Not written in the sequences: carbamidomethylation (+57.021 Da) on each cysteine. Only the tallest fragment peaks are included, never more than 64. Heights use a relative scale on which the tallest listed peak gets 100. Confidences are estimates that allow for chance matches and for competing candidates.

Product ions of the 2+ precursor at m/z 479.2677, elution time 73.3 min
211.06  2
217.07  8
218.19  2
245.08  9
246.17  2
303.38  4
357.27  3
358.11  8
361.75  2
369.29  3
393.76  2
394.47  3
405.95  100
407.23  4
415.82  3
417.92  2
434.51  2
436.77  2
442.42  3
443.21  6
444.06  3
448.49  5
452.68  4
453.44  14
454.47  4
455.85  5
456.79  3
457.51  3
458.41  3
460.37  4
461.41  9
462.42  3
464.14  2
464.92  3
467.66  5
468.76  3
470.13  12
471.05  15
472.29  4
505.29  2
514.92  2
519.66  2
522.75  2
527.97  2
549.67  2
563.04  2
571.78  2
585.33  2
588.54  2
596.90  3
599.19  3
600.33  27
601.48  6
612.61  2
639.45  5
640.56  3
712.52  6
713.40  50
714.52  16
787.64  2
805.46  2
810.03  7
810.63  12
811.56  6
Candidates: {"FPLFGGWK[+6.0201]": "very high, 99%"}
PTMs: a heavy SILAC label on K8
Precursor error: -0.7 ppm
Matched intensity: 62%
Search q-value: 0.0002
Taxon: Mus musculus
Neutral mass: 956.521 Da
Peak assignments: y7²⁺ 405.95; y6 713.40; y5 600.33; y6+i 714.52; y4 453.44; y7 810.63; precursor-H2O²⁺ 470.13; b2 245.08; a2 217.07; b3 358.11; y7+i 811.56; y5+i 601.48; y4+i 454.47; b4 505.29; b7 805.46

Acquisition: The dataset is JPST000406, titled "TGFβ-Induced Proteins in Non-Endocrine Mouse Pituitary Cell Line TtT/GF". The material is from Mus musculus. The sample: strain: TtT/GF; material: cultured cells; silac mix: vehicle (light) and SB431542 TGFβ receptor I inhibitor (heavy); fraction: fraction 13. Protease used: trypsin. The mass spectrometer was LTQ Orbitrap. Fragment masses are of low resolution, good to about 0.5 m/z.